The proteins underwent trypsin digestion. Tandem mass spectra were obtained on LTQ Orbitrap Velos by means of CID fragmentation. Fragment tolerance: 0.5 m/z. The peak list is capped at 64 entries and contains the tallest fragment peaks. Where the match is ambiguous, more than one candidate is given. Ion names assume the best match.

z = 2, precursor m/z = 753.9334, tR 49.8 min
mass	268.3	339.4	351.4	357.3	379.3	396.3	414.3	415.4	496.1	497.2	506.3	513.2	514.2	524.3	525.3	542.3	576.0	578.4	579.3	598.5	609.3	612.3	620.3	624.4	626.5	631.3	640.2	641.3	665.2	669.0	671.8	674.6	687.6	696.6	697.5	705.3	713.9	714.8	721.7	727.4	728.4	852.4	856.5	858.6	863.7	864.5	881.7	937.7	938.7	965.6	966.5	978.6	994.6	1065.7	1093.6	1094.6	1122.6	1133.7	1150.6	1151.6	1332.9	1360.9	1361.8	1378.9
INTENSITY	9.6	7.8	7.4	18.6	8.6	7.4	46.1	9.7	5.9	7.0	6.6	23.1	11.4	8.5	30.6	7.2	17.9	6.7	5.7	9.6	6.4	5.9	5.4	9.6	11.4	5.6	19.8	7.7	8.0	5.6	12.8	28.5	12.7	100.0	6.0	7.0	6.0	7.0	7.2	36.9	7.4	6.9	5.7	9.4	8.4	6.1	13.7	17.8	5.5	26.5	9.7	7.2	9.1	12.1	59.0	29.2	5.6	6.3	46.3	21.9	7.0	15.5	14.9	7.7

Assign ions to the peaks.
y3 or b3 at 357.3 | y4-H2O at 396.3 | y4 at 414.3 | y4 M+1 at 415.4 | b4-NH3 at 496.1 | b4 at 513.2 | y5-H2O at 524.3 | y5-NH3 at 525.3 | y5 at 542.3 | y10^2 or b10^2 at 576.0 | a5 at 598.5 | b5-NH3 at 609.3 | b11^2 at 624.4 | b5 at 626.5 | y11^2 at 640.2 | y12-H2O^2 at 687.6 | y12^2 at 696.6 | b7 at 852.4 | y8 at 881.7 | a8 at 937.7 | b8 at 965.6 | b8 M+1 at 966.5 | y9 at 994.6 | a9 at 1065.7 | b9 at 1093.6 | b9 M+1 at 1094.6 | a10 at 1122.6 | y10 or b10 at 1150.6 | a12 at 1332.9 | b12 at 1360.9 | b12 M+1 at 1361.8

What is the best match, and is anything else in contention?
DIQRLEPLQGPLK
Conf.: almost certain

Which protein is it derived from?
Golgi associated RAB2 interactor family member 5B (A0A4X1UEF3), residues 6 to 18; number of other genes with the same peptide: 2.